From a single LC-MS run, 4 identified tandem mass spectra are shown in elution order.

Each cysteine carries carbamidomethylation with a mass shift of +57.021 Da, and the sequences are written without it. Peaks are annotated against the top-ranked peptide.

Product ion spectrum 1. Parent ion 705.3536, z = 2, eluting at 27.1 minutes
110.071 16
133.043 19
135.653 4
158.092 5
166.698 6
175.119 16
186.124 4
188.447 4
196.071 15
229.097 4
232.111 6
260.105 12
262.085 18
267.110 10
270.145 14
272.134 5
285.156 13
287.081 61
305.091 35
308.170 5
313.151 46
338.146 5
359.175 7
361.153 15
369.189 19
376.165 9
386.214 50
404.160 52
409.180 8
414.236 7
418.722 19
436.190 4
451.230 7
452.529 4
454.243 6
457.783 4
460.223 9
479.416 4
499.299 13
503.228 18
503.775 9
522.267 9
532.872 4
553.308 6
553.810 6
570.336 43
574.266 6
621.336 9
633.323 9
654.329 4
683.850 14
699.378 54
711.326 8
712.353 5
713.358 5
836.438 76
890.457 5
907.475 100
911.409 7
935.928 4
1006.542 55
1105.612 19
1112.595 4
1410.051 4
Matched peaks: 175.119 y1, 386.214 y3, 499.299 y4, 570.336 y5, 699.378 y6, 836.438 y7, 418.722 y7^2, 907.475 y8, 454.243 y8^2, 1006.542 y9, 503.775 y9^2, 1105.612 y10, 553.308 y10^2, 633.323 y11^2, 305.091 b2, 404.160 b3, 503.228 b4, 574.266 b5, 711.326 b6, 911.409 b8, 158.092 y1-17, 272.134 y2-17, 369.189 y3-17, 287.081 b2-18, 376.165 a3, 232.111 internal CV-28, 260.105 internal CV, 267.110 internal HE, 308.170 internal VAH, 338.146 internal AHE, 359.175 internal CVV, 409.180 internal AHEA, 451.230 internal HEAL, 110.071 Imm-H, 133.043 Imm-C(cam), 553.810 y10^2 13C
Candidate: (carb)-TCVVAHEALPNR
Confidence: near certain, 99%
Modified residues: carbamylation on the N-terminus | Mass error: +3.2 ppm

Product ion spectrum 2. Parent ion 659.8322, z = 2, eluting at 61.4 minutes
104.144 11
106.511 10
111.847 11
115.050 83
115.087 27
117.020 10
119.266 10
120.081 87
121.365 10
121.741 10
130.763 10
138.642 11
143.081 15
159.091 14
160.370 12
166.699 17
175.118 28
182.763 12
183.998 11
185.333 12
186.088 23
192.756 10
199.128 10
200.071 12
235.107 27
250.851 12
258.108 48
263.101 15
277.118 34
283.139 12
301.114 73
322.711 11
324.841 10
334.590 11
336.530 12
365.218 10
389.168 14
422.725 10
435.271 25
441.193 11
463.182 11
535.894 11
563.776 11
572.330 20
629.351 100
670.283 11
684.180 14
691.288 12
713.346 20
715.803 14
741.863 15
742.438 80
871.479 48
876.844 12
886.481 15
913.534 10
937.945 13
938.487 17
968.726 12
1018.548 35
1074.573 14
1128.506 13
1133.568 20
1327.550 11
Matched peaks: 175.118 y1, 435.271 y3, 572.330 y4, 629.351 y5, 742.438 y6, 871.479 y7, 1018.548 y8, 1133.568 y9, 115.050 b1, 186.088 b2, 301.114 b3, 235.107 internal DF-28, 263.101 internal DF, 277.118 internal FE, 463.182 internal ADFE, 120.081 Imm-F
Candidate: (carb)-AADFEIGHFLR
Confidence: near certain, 99%
Modified residues: carbamylation on the N-terminus | Mass error: +2.5 ppm | Protein's organism: Homo sapiens

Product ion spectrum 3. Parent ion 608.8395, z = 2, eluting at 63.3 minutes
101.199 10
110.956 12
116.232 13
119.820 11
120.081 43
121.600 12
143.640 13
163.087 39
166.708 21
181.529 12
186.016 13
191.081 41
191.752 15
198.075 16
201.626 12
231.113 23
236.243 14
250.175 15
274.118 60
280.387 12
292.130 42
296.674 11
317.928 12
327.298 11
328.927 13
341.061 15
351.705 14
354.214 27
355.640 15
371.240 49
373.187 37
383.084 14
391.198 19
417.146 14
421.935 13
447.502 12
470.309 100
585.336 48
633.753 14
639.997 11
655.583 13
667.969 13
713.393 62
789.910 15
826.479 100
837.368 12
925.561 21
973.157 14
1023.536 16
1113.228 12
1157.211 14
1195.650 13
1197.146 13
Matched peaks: 371.240 y3, 470.309 y4, 585.336 y5, 713.393 y6, 826.479 y7, 191.081 b1, 292.130 b2, 391.198 b3, 354.214 y3-17, 274.118 b2-18, 373.187 b3-18, 163.087 a1, 120.081 Imm-F
Candidate: (carb)-FTVLQDVPVR
Confidence: near certain, 99%
Modified residues: carbamylation on the N-terminus | Mass error: +2.7 ppm | Protein's organism: Homo sapiens

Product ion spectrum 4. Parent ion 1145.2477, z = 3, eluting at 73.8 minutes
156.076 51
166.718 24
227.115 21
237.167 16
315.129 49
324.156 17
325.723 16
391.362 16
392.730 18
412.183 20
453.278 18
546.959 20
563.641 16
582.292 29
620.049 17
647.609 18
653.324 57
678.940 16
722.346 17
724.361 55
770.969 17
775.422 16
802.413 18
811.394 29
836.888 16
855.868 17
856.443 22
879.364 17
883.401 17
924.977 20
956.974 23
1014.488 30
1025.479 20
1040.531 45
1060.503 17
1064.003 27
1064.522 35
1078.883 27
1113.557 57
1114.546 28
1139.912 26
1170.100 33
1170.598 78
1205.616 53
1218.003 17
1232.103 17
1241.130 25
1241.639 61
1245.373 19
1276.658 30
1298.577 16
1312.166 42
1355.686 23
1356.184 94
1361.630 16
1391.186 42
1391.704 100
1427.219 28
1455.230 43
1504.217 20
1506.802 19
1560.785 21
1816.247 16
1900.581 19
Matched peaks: 156.076 y1, 227.115 y2, 453.278 y4, 956.974 y20^2, 1014.488 y21^2, 1064.003 y22^2, 1113.557 y23^2, 1170.100 y24^2, 1205.616 y25^2, 1241.130 y26^2, 1276.658 y27^2, 1312.166 y28^2, 1355.686 y29^2, 1391.186 y30^2, 1455.230 y32^2, 1040.531 y34^3, 315.129 b3, 412.183 b4, 582.292 b6, 653.324 b7, 724.361 b8, 811.394 b9, 1170.598 y24^2 13C, 1241.639 y26^2 13C
Candidate: AENPLGAASAAAALVVDSDAADTASRPGTSTAALLAH
Confidence: near certain, 99%
Modified residues: none | Mass error: +2.7 ppm | Protein's organism: Homo sapiens

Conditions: In terms of species, the sample is from Homo sapiens. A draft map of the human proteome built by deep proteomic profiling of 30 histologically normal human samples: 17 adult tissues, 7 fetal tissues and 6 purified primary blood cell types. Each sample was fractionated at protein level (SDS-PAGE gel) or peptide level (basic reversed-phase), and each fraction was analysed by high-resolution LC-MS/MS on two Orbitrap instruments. Recorded for this sample: clinical group: histologically normal; time: adult; material: esophagus; extract: basic reversed-phase peptide fractionation; method: basic reversed-phase fractionation, LTQ Orbitrap Velos; fraction: 15. The peptide ions were fragmented by HCD.